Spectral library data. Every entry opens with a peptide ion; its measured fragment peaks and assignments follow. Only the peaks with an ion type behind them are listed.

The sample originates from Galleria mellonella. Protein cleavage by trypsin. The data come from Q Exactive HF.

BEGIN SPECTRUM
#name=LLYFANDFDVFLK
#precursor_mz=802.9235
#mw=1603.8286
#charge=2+
- (227.176 1.000) (b2)
- (1068.538 0.917) (y9)
- (283.144 0.718) (int. YF-CO)
- (1215.607 0.612) (y10)
- (407.266 0.495) (y3)
- (997.501 0.471) (y8)
- (1378.672 0.367) (y11)
- (506.335 0.339) (y4)
- (311.140 0.320) (int. YF)
- (768.430 0.288) (y6)
- (390.239 0.247) (b3)
- (883.458 0.214) (y7)
- (621.362 0.194) (y5)
- (492.173 0.190) (int. NDFD)
- (260.197 0.182) (y2)
- (249.160 0.144) (int. LY-CO)
- (382.177 0.143) (int. YFA)
- (362.171 0.132) (int. FDV)
- (277.155 0.118) (int. LY)
- (448.184 0.110) (int. FAND)
- (378.129 0.097) (int. DFD)
- (477.200 0.082) (int. DFDV)
- (301.115 0.082) (int. AND)
- (219.113 0.080) (int. FA)
- (424.223 0.079) (int. LYF)
- (1051.513 0.068) (y9-NH3)
- (230.078 0.063) (int. ND)
- (233.165 0.062) (int. FL-CO)
- (980.474 0.060) (y8-NH3)
- (263.102 0.052) (int. DF)
- (377.146 0.052) (int. NDF)
- (261.160 0.051) (int. FL)
- (247.144 0.046) (int. VF)
- (495.259 0.044) (int. LYFA)
- (509.240 0.038) (int. FDVF)
- (333.157 0.037) (int. FAN)
- (1198.587 0.036) (b10)
END SPECTRUM
Match probability: 0.99

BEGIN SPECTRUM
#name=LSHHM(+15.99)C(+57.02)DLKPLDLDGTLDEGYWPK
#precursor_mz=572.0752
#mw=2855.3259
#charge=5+
- (244.166 1.000) (y2)
- (650.332 0.588) (y5)
- (326.172 0.394) (int. PLD)
- (430.246 0.340) (y3)
- (779.372 0.296) (y6)
- (894.402 0.294) (y7)
- (389.147 0.217) (int. C(+57.02)DL)
- (1010.418 0.206) (b8)
- (789.385 0.188) (b13++ M+1)
- (229.119 0.184) (b4-H2O++)
- (897.334 0.180) (b7)
- (732.345 0.170) (b12++)
- (788.885 0.153) (b13++)
- (226.155 0.152) (y2-H2O)
- (761.359 0.139) (y6-H2O)
- (874.911 0.137) (b15++)
- (593.309 0.124) (y4)
- (916.931 0.117) (b16-H2O++ M+1)
- (201.124 0.113) (b2)
- (439.257 0.098) (int. PLDL)
- (916.424 0.094) (b16-H2O++)
- (876.398 0.089) (y7-H2O)
- (674.830 0.088) (b11++)
- (338.183 0.086) (b3)
- (1138.516 0.086) (b9)
- (622.284 0.084) (b5)
- (833.334 0.082) (b7-CH4SO)
- (925.430 0.082) (b16++)
END SPECTRUM
Match probability: 0.98